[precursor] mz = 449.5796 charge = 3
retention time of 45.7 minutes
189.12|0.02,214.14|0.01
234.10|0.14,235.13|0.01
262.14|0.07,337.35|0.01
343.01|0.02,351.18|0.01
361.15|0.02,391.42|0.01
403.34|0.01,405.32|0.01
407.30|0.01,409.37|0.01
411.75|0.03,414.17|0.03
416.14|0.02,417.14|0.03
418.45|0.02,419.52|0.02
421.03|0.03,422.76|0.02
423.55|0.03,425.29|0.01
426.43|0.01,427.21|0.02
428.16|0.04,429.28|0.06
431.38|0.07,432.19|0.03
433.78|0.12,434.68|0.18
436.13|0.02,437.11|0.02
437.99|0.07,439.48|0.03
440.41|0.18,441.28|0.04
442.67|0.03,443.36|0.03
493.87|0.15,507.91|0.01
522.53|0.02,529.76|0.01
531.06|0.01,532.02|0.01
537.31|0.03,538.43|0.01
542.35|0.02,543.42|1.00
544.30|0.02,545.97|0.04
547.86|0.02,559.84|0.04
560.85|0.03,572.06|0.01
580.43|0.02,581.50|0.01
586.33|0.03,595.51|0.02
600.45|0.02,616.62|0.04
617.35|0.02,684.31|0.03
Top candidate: (+57.02)-GFVEFAAKPPAR
Match confidence: 70%
Measured neutral mass: 1345.717 Da
Assigned peaks: 440.41 = y4, 429.28 = y8 2+, 543.42 = y10 2+, 262.14 = b2, 361.15 = b3, 234.10 = a2, 493.87 = y9 2+ or b9-H2O 2+, 441.28 = y4 iso1

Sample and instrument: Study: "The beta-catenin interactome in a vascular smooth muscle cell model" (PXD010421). organism=Rattus norvegicus. Sample conditions: strain: A10 (ATCC CRL-1476); material: aortic vascular smooth muscle cells; medium: high glucose DMEM with 10% fetal bovine serum; treatment: rabbit serum control pull-down; extract: immunoprecipitate eluate. Enzymatic digestion was performed using trypsin. Precursors were fragmented using CID; instrument: LTQ Orbitrap Elite. Fragments were measured at unit resolution, so match them within 0.5 m/z.